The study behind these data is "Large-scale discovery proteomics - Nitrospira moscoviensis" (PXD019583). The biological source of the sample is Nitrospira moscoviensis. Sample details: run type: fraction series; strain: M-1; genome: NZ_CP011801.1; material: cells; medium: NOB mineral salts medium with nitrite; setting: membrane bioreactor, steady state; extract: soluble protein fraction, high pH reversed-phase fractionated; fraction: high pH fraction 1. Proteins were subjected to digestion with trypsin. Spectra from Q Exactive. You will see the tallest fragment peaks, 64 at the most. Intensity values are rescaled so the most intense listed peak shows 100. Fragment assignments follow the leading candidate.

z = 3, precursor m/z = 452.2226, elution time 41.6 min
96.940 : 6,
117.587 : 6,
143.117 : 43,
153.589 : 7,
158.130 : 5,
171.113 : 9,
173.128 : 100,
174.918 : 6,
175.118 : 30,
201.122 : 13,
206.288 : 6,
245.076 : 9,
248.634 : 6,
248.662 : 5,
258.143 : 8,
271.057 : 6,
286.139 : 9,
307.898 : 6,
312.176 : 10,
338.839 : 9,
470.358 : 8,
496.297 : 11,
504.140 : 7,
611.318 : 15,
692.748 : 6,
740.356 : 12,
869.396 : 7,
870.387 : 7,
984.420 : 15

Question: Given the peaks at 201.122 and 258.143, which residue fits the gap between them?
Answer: The difference is 57.021, which corresponds to glycine (G), residue mass 57.021.

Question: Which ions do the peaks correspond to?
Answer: 143.117 internal LG-CO, 171.113 internal LG, 173.128 a2+, 175.118 y1+, 201.122 b2+, 245.076 internal DE, 258.143 b3+, 286.139 internal GLD, 312.176 y2+, 496.297 y4+, 611.318 y5+, 740.356 y6+, 869.396 y7+, 984.420 y8+

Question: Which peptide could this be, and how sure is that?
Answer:
* SLGLDEEDAIHR [0.99]